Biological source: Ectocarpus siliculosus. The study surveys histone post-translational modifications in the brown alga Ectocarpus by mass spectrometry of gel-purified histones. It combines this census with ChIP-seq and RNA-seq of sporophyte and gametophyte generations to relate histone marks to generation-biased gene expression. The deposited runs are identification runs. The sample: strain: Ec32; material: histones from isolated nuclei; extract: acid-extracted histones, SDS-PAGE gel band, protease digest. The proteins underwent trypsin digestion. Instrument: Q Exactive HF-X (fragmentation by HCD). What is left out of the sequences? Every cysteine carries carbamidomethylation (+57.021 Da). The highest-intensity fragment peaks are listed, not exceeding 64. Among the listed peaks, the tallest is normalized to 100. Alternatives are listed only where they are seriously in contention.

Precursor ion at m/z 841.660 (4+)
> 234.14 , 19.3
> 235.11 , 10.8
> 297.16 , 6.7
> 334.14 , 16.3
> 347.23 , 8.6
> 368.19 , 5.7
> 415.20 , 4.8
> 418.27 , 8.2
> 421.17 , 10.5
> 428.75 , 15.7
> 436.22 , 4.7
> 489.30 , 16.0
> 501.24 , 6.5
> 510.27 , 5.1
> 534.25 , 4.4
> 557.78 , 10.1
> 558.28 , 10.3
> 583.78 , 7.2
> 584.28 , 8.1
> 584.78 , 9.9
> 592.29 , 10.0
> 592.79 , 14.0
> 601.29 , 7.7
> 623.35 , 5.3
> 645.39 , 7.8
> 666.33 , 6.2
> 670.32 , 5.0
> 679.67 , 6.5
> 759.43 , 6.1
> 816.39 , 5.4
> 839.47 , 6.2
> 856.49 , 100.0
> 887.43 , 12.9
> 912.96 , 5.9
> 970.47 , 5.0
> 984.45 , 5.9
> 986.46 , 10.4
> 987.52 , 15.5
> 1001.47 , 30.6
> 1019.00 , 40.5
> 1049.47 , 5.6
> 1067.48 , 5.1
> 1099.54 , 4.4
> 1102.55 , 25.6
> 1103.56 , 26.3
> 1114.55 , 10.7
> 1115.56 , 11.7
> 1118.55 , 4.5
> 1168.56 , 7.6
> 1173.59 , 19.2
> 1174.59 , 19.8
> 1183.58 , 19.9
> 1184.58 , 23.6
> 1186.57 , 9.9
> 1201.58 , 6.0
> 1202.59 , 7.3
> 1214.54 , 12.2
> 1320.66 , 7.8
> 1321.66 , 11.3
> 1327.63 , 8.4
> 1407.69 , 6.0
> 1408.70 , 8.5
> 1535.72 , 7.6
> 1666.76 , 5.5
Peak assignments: 234.14: y2, 436.22: y4, 670.32: y6, 679.67: y18+++, 912.96: y16++, 970.47: y17++, 1019.00: y18++, 1049.47: b18++, 1067.48: b9, 1183.58: y21-H2O++, 1214.54: b10, 1327.63: b11
Plausible peptides:
1) MRVTQGCFSFLPDLSDDQIKQQVAYAMSK	highly likely, 90%
Modifications: only the fixed ones
Theoretical neutral mass: 3362.6098 Da
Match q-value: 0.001
From protein: Multifunctional fusion protein (rbcS, D1J7D7)
Species: Ectocarpus siliculosus
Residues whose order the peaks leave open: M1-S9, L14-Q18, I19-V23, A24-Y25, A26-M27, S28-K29